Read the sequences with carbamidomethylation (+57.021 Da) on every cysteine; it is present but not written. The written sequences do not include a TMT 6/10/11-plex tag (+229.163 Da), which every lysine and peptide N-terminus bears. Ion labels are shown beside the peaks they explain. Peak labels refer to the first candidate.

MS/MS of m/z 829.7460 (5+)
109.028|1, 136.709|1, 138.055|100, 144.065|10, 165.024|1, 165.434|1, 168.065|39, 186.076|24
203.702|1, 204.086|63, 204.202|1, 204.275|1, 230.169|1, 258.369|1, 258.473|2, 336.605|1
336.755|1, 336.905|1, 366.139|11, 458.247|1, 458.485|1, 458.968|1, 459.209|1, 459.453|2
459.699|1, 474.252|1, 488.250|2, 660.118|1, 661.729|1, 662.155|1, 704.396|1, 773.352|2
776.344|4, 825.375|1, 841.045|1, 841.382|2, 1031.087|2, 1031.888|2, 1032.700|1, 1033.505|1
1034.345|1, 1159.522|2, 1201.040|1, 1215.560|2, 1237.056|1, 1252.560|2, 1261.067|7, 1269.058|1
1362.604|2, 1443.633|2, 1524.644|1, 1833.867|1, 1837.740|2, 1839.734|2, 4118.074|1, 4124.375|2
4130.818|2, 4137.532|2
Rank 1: no peptide assigned
Observed mass: 4143.694 Da

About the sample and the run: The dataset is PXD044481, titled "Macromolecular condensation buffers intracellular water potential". Biological source: Mus musculus. Conditions of this sample: material: primary lung fibroblasts; tmt channels: control, hypoosmotic, hyperosmotic, low temperature, high temperature (duplicates) mixed in one run. Proteins were subjected to digestion with trypsin. Instrument: Q Exactive (fragmentation by HCD).